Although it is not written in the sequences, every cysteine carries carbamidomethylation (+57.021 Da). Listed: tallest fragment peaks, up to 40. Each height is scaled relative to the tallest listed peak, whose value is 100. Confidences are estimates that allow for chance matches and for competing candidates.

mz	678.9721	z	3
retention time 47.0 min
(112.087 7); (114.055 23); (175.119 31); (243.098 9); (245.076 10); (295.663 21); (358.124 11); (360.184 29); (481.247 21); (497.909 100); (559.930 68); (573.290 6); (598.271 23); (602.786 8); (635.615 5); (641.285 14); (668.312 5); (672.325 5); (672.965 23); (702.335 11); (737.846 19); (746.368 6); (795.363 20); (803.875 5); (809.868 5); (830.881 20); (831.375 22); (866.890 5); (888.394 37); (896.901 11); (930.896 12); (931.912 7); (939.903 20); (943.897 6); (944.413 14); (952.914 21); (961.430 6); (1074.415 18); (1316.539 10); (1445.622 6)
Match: (ac)-AEDADMRNELEEMQRR
Confidence: 99%
Molecular formula: C79H131N27O32S2
Error: +2.4 ppm
Backbone bonds with an ion: 9 of 15
Matched peaks:
(112.087 7) <R-NH3 immonium>; (114.055 23) <b1>; (175.119 31) <y1>; (243.098 9) <b2>; (245.076 10) <ED internal>; (295.663 21) <y4 2+>; (358.124 11) <b3>; (360.184 29) <y5 2+>; (481.247 21) <y7 2+>; (497.909 100) <?>; (559.930 68) <y13 3+>; (573.290 6) <y4-NH3>; (598.271 23) <y14 3+>; (602.786 8) <y9 2+>; (635.615 5) <?>; (641.285 14) <y15 3+>; (668.312 5) <?>; (672.325 5) <y10-NH3 2+>; (672.965 23) <precursor-H2O 3+>; (702.335 11) <y5-NH3>; (737.846 19) <y11-NH3 2+>; (746.368 6) <?>; (795.363 20) <y12-NH3 2+>; (803.875 5) <y12 2+>; (809.868 5) <?>; (830.881 20) <y13-NH3 2+>; (831.375 22) <y6-NH3>; (866.890 5) <?>; (888.394 37) <y14-NH3 2+>; (896.901 11) <y14 2+>; (930.896 12) <b15 2+>; (931.912 7) <?>; (939.903 20) <?>; (943.897 6) <?>; (944.413 14) <?>; (952.914 21) <y15-NH3 2+>; (961.430 6) <y15 2+>; (1074.415 18) <b9>; (1316.539 10) <b11>; (1445.622 6) <?>

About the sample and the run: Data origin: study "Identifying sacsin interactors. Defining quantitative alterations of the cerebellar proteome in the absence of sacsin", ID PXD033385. Organisms in this study: Homo sapiens and Mus musculus. Sample conditions: strain: C57BL/6; material: cerebellum; genotype: Sacs knockout; extract: whole tissue lysate (8 M urea); method: Orbitrap Exploris 480. Cleaved with trypsin. The experiment used HCD for fragmentation.